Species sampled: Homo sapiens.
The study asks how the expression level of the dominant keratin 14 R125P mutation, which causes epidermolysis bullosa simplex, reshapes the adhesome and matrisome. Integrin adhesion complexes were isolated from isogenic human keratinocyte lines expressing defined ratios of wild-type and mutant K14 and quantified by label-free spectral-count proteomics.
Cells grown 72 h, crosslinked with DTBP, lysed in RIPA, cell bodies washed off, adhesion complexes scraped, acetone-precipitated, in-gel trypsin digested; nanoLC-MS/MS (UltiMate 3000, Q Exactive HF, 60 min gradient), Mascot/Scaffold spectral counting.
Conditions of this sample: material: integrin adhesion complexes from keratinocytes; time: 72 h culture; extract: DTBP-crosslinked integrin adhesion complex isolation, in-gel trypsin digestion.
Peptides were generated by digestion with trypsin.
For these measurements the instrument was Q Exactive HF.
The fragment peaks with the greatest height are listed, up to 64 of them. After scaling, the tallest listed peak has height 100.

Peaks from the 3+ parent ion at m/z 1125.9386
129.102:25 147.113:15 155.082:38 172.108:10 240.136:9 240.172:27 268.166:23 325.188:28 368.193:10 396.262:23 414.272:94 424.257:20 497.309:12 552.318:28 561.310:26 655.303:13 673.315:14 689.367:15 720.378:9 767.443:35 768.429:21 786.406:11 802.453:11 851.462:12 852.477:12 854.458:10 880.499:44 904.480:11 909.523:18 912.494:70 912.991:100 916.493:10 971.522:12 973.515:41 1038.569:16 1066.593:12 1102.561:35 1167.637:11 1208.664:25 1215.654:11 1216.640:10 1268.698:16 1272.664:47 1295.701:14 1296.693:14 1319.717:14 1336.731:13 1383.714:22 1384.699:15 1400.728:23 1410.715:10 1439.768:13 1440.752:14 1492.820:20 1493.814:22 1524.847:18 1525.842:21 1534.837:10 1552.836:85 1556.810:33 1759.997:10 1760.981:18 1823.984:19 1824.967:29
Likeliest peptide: GSLGATGEIKGPTVGGGLPGIGVQGLEGNLQM[Oxidation]PGIK, near certain
Formula: C146H247N41O48S
Precursor mass error: +2.1 ppm
Cleavages seen: 18 of 35
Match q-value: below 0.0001
Protein: Neuroblast differentiation-associated protein AHNAK (AHNAK, Q09666)
Residues: 5463-5498
Taxon: Homo sapiens
Precursor neutral mass: 3374.794 Da
Fragment ions: 147.113 y1+, 414.272 y4+, 561.310 y5+, 689.367 y6+, 802.453 y7+, 916.493 y8+, 973.515 y9+, 1102.561 y10+, 1215.654 y11+, 1272.664 y12+, 1400.728 y13+, 1556.810 y15+, 1823.984 y18+, 912.494 y18++, 1295.701 y27++, 673.315 b8+, 786.406 b9+, 971.522 b11+, 1268.698 b14+, 1439.768 b17+, 720.378 b17++, 1552.836 b18+, 129.102 y1-H2O+, 396.262 y4-H2O+, 497.309 y5-CH4SO+, 909.523 y9-CH4SO+, 1038.569 y10-CH4SO+, 1208.664 y12-CH4SO+, 1336.731 y13-CH4SO+, 1383.714 y13-NH3+, 1492.820 y15-CH4SO+, 240.136 b3-H2O+, 368.193 b5-H2O+, 655.303 b8-H2O+, 1534.837 b18-H2O+, 1524.847 a18+, 155.082 int. GP, 268.166 int. GLP, 325.188 int. GGLP, 424.257 int. PGIGV, 552.318 int. PGIGVQ, 912.991 y18++ iso1, 1493.814 y15-CH4SO+ iso1, 1525.842 a18+ iso1